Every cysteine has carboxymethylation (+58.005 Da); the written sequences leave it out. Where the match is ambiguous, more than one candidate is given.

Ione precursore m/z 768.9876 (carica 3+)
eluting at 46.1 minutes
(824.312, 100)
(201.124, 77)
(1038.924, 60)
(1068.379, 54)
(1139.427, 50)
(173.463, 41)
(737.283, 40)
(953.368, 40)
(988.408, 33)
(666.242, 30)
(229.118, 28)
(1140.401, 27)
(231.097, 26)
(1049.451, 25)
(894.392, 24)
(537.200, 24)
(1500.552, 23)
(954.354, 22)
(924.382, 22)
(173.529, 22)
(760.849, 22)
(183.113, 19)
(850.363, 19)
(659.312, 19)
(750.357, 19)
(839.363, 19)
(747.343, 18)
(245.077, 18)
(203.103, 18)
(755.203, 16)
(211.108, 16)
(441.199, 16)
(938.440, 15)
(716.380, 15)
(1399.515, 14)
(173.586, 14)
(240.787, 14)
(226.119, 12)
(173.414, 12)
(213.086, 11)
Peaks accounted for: {"201.124": "a2", "203.103": "TE-CO internal", "211.108": "b2-H2O", "213.086": "TE-H2O internal", "229.118": "b2", "231.097": "TE internal", "245.077": "DE internal", "441.199": "b4-H2O", "537.200": "y4", "659.312": "b6-H2O", "666.242": "y5", "737.283": "y6", "824.312": "y7", "953.368": "y8", "988.408": "y17++", "1038.924": "y18++", "1049.451": "b9-H2O", "1068.379": "y9", "1139.427": "y10", "1399.515": "y12", "1500.552": "y13"}
Match: EVTEFAKTCVADESAENCDK
Posterior probability: 99%
PTMs: only the fixed ones | Molecular formula: C93H145N23O41S2 | Theoretical neutral mass: 2303.9410 Da | Mass error: -0.0 ppm | Matched intensity: 66% | Backbone bonds with an ion: 11 of 19 | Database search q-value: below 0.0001 | Observed mass: 2303.941 Da | Residues whose order the peaks leave open: E1-V2, E4-K7, C9-V10, N17-K20

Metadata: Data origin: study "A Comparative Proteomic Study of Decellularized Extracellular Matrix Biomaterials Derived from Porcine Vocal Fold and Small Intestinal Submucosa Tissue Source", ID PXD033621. Sample from Sus scrofa. Sample details: material: vocal fold; treatment: native (not decellularized). Cleaved with trypsin. Mass spectrometer: Orbitrap Fusion.